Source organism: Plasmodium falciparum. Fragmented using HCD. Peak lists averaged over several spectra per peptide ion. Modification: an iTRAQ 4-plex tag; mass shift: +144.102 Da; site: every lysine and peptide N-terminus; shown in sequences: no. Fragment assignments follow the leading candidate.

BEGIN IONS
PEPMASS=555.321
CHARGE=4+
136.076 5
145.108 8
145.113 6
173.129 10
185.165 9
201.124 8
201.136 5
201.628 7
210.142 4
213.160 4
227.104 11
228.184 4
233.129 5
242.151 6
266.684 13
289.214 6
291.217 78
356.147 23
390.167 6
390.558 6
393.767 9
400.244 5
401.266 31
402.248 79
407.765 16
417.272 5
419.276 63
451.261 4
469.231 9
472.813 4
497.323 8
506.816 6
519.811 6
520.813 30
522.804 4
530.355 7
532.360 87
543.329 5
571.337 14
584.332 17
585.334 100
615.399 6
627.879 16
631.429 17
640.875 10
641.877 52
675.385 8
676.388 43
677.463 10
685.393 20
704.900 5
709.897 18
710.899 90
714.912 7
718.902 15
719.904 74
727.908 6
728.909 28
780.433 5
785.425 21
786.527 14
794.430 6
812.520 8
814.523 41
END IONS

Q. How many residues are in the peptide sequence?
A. 15 residues.

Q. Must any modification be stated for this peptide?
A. No, none.

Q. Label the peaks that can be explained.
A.
ion	m/z
b7^2+	585.334
y3	532.360
y2-17	402.248
y1	291.217
b10-18^2+	719.904
y2	419.276
b8^2+	641.877
b9-18^2+	676.388
b4	814.523
y2-18	401.266
b6^2+	520.813
b10^2+	728.909
internal-PEE	356.147
b11-18^2+	785.425
b9^2+	685.393
y4	631.429
b4^2+	407.765
a4	786.527
y3^2+	266.684
internal-PE	227.104
internal-IS-28	173.129
b3	677.463
internal-VL-28	185.165
internal-PEEI	469.231
cleaved tag	145.108
internal-IS	201.124
y2-17^2+	201.628
b11^2+	794.430
internal-LQ	242.151
b7^3+	390.558
internal-VL	213.160
y2^2+	210.142

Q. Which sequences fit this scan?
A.
  KLFHPEEISSMVLQK	99%

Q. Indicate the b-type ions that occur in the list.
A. b3, b4, b6, b7, b8, b9, b10 and b11.